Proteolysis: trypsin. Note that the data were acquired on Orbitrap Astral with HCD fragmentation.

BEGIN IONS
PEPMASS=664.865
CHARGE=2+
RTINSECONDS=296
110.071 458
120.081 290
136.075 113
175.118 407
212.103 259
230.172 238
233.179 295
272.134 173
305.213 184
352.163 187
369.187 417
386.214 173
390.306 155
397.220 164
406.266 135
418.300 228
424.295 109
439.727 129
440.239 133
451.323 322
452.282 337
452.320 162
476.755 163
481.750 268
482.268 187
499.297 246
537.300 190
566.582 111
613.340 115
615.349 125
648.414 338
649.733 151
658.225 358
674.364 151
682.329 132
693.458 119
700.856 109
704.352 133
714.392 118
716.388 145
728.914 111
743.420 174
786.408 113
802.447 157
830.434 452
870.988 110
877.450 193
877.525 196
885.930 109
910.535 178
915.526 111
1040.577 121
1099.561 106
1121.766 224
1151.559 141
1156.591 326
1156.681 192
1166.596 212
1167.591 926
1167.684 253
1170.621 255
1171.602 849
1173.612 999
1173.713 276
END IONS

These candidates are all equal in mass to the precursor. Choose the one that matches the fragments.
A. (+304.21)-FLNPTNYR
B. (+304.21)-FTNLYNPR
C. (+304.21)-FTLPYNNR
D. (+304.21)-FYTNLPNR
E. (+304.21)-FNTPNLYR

D fits best. Matched ions (b and y): 4 for A, 4 for B, 4 for C, 11 for D and 3 for E.

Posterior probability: 0.99
Identified fragments:
ion	m/z
y1	175.12
y3	386.21
y4	499.30
y5	613.34
y6	714.39
y7	877.45
b1	452.28
b2	615.35
b3	716.39
b4	830.43
b6	1040.58
y2-NH3	272.13
y3-NH3	369.19
y4-NH3	482.27
immonium F	120.08
immonium Y	136.08
intact tag	305.21